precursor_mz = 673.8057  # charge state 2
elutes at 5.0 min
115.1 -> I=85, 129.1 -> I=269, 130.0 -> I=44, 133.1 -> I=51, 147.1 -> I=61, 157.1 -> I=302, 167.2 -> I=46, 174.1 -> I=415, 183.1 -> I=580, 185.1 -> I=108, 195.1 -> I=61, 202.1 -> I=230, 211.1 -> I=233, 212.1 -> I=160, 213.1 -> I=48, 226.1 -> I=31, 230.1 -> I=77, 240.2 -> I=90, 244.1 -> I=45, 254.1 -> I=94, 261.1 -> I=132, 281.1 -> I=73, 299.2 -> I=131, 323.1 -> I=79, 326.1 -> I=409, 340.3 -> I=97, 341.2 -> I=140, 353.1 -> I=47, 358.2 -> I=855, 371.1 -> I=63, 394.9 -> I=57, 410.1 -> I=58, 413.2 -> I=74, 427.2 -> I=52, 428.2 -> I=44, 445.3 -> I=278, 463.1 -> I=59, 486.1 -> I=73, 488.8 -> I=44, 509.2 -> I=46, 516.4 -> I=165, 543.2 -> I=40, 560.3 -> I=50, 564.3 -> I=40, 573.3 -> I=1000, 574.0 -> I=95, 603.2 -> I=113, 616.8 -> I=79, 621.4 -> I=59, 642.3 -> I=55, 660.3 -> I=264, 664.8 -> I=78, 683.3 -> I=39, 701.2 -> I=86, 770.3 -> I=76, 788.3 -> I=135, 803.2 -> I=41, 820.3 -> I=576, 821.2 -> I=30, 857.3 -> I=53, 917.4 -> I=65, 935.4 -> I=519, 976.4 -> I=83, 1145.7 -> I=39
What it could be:
1. NSPLDC[+57.0215]GSASPNK (very strong)
Formula: C53H87N17O22S
Calculated mass: 1345.5932 Da
Intensity explained: 61%
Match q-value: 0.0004
Residues the ladder does not order: none
Fragment ions:
y11²⁺	573.3
y3	358.2
y8	820.3
y9	935.4
a2	174.1
y4	445.3
y1-H2O	129.1
y7	660.3
b2	202.1
y5	516.4
y3-NH3	341.2
y2	261.1
b3	299.2
y6	603.2
b2-NH3	185.1
y3-H2O	340.3
y12²⁺	616.8
prec-H2O²⁺	664.8
b3-H2O	281.1
y9-H2O	917.4
y1	147.1
y7-H2O	642.3
y4-H2O	427.2
b5-H2O	509.2
y2-NH3	244.1
y11	1145.7
y8 iso1	821.2

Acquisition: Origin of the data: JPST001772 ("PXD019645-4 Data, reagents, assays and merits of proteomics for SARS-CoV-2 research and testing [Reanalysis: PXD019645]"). Cell lysates digested, fractionated, analysed by LC-MS/MS on an Orbitrap Fusion Lumos. The proteins were cleaved with trypsin. Instrument = Orbitrap Fusion Lumos. The fragment scans are low resolution (about ±0.5 m/z).